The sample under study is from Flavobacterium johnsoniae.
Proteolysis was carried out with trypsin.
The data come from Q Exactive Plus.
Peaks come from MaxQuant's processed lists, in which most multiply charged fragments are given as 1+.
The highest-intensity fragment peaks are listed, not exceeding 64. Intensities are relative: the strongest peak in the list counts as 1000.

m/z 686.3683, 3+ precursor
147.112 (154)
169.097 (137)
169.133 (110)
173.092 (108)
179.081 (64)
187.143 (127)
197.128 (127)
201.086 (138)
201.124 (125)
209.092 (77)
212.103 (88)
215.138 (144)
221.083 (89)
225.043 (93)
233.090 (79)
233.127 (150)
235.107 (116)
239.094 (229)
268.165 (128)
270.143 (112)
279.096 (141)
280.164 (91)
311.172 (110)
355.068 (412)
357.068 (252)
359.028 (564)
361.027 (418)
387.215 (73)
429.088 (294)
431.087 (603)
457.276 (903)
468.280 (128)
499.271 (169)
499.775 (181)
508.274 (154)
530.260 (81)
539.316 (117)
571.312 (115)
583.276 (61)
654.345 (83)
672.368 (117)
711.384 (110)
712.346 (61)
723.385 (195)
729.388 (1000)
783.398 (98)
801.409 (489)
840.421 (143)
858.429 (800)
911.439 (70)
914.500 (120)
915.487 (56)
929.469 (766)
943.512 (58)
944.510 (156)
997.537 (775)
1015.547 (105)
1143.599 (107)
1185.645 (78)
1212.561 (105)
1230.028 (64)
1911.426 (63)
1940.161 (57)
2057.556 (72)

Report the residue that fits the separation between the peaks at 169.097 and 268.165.
Measured gap 99.068 versus residue mass 99.068: a match to valine (V).

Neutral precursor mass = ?
It comes to 2056.083 Da, via (m/z − 1.00728) × 3.

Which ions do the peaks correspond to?
y1 = 147.112; y4 = 457.276; y6 = 672.368; y7 = 729.388; y8 = 858.429; y9 = 929.469; y11 = 1143.599; b2 = 169.097; b3 = 268.165; b5 = 468.280; b6 = 539.316; b7 = 654.345; b8 = 801.409; b9 = 914.500; b10 = 1015.547; y7-18 = 711.384; y8-18 = 840.421; b8-18 = 783.398; b10-18 = 997.537; internal-PV-28 = 169.133; internal-AE-28 = 173.092; internal-IT-28 = 187.143; internal-PV = 197.128; internal-AE = 201.086; internal-VT = 201.124; internal-NP = 212.103; internal-IT = 215.138; internal-PNV = 311.172

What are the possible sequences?
1. APVTVAN[Deamidated]FITLAEGTNPNVK (prob. 0.99)

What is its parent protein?
peptidylprolyl isomerase (BKM63_12730, A0A1J7C6R6), residues 68 to 87; the same sequence is also encoded elsewhere (other genes: 2).

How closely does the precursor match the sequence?
Computed m/z 686.3686, giving -0.5 ppm error.